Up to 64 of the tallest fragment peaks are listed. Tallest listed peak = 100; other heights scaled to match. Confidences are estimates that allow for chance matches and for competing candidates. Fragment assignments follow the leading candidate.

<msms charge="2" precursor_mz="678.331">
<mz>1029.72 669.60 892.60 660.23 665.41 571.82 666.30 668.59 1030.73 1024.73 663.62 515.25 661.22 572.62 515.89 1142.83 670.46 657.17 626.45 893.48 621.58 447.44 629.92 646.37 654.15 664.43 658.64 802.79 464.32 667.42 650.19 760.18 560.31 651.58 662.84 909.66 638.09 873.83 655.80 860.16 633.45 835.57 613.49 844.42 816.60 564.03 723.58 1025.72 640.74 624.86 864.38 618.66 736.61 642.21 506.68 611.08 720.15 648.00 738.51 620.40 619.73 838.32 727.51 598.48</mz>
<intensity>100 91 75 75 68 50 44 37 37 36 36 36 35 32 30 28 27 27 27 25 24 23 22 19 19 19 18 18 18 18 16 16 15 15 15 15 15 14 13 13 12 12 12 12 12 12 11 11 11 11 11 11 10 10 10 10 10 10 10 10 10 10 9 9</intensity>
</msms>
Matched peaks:
1029.72	y10
669.60	p-H2O++
892.60	y9
1030.73	y10 iso1
1024.73	b10
1142.83	y11
893.48	y9 iso1
621.58	y12++
447.44	y4 or b4-NH3
909.66	b9
633.45	y6
835.57	y8
723.58	b7
1025.72	b10 iso1
Shortlist:
* NVIHGSDSVDNAK (confidence 99%)
PTMs: none
Explained intensity: 33%
Backbone bonds with an ion: 8 of 12
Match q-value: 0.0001

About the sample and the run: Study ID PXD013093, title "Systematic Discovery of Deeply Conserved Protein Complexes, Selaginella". The material is from Selaginella moellendorffii. Sample conditions: run type: fraction series; material: green tissue; extract: native protein extract, size exclusion chromatography; fraction: SEC fraction 26. Protease: trypsin. For these measurements the instrument was Orbitrap Fusion Lumos. Fragment masses are of low resolution, good to about 0.5 m/z.